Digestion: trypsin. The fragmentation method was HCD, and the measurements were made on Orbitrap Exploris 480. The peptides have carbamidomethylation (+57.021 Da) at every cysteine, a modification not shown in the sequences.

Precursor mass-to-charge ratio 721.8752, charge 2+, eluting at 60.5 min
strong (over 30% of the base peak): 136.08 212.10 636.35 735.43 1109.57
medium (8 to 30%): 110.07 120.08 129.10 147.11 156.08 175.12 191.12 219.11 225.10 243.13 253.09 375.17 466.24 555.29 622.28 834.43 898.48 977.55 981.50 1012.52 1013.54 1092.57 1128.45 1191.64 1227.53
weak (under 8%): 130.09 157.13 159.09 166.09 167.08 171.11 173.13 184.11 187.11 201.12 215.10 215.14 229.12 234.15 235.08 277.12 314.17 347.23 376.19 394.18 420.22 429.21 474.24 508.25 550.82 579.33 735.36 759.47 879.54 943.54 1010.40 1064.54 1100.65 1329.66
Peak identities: 136.08: imm(Y) | 171.11: b2 | 175.12: y1 | 184.11: int PN-CO | 212.10: int PN | 375.17: int YPN | 466.24: y4 | 474.24: int PNYV | 555.29: y10++ | 579.33: y5 | 636.35: y6 | 898.48: y8 | 1012.52: y9 | 1109.57: y10 | 1329.66: y12
First choice: LGYPNYVGLGYAR, 99%
PTMs: none | Elemental formula: C68H99N17O18 | Error: +0.3 ppm | Share of listed intensity explained: 47% | Bond coverage: 9 of 12 | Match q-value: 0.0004 | Order not fixed by the main ion series: Y6-V7, G10-A12
Looks chimeric with: VDVM[+15.9949]FVISDSSAR [z=2] - 215.10: b2 | 314.17: b3 | 420.22: y4 | 622.28: y6 | 735.36: y7 | 834.43: y8 | 981.50: y9